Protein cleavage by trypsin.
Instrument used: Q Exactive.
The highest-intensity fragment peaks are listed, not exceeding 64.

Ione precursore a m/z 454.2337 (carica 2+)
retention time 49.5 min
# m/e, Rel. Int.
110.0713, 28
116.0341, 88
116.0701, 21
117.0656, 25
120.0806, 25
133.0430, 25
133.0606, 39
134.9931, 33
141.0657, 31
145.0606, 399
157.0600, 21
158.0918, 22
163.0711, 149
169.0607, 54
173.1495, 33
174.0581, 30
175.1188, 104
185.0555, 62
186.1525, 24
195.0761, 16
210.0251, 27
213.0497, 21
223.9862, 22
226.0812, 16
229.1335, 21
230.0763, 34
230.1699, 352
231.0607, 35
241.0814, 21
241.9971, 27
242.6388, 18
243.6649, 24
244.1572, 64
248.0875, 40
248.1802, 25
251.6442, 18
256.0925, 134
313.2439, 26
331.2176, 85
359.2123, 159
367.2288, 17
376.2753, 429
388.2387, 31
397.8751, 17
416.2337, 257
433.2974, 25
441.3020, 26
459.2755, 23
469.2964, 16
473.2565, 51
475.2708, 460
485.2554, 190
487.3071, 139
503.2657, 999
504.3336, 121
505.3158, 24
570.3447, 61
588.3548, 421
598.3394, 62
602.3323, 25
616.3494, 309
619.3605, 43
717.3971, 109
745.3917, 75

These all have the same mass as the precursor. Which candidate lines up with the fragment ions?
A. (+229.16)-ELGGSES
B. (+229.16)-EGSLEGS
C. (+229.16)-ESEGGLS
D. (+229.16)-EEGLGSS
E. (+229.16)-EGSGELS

B ((+229.16)-EGSLEGS). Matched b and y fragment ions: 1 for A, 6 for B, 1 for C, 1 for D and 3 for E.

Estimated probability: 90%
Assigned peaks:
ion	m/z
y2-H2O	145.06
y2	163.07
tag ion	230.17
a1	331.22
b1	359.21
a2	388.24
b2	416.23
a3	475.27
b3-H2O	485.26
b3	503.27
a4	588.35
b4-H2O	598.34
b4	616.35
a5	717.40
b5	745.39